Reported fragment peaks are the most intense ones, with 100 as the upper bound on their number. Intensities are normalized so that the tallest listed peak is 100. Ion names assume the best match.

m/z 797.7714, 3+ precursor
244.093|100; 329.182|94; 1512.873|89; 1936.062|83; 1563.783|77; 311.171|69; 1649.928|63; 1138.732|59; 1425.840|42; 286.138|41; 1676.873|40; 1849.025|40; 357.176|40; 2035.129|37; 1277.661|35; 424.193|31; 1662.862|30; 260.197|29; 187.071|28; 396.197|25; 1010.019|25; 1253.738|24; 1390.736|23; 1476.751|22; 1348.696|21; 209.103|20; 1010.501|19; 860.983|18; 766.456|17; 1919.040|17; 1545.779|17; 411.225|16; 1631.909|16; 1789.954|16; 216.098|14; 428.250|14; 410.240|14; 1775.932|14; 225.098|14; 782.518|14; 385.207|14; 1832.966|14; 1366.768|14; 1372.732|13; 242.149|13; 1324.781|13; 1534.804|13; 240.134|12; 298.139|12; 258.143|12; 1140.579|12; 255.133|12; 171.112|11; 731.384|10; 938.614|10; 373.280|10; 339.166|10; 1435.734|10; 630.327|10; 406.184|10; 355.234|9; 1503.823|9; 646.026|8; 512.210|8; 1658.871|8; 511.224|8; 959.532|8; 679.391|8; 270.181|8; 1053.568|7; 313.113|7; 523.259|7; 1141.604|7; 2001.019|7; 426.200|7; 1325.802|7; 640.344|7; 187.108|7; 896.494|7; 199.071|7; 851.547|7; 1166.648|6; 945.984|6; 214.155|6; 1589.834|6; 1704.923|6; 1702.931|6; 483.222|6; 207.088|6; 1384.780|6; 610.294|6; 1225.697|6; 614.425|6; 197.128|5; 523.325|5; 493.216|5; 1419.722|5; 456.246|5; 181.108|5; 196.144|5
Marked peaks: 260.197 y2, 373.280 y3, 614.425 y5, 782.518 y7, 938.614 y8, 1138.732 y10, 1324.781 y12, 1425.840 y13, 1512.873 y14, 1649.928 y15, 860.983 y16++, 896.494 y17++, 1849.025 y18, 1936.062 y19, 2035.129 y20, 187.071 b2, 244.093 b3, 357.176 b4, 456.246 b5, 945.984 b20++, 1010.019 b21++, 1631.909 y15-H2O, 1919.040 y19-NH3, 959.532 y19-H2O++, 339.166 b4-H2O, 2001.019 b21-H2O, 216.098 a3, 329.182 a4, 428.250 a5, 171.112 GL internal, 181.108 AH-CO internal, 187.108 VS internal, 207.088 HS-H2O internal, 209.103 AH internal, 214.155 LQ-CO internal, 225.098 HS internal, 242.149 LQ internal, 270.181 GLV internal, 286.138 DGL internal, 355.234 LQI internal, 385.207 DGLV internal, 410.240 PALQ internal, 523.325 PALQI internal
Sequences that fit: {"ADGLVSGAAHSTADTVRPALQIIK": 0.99}
Elemental formula: C103H175N31O34 | Theoretical neutral mass: 2390.2918 Da | Precursor mass error: +0.3 ppm | Intensity explained: 56% | Bond coverage: 18 of 23 | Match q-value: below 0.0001 | Source protein: Phosphate acetyltransferase (pta, A0A0B6AW92) | Position in protein: 118-141 | Precursor neutral mass: 2390.292 Da | Order not fixed by the main ion series: A1-D2, A13-D14, T15-V16, P18-A19, I23-K24

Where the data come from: The sample was sourced from Priestia megaterium NBRC 15308 = ATCC 14581. The sample was digested using trypsin. Analysis was carried out on Q Exactive.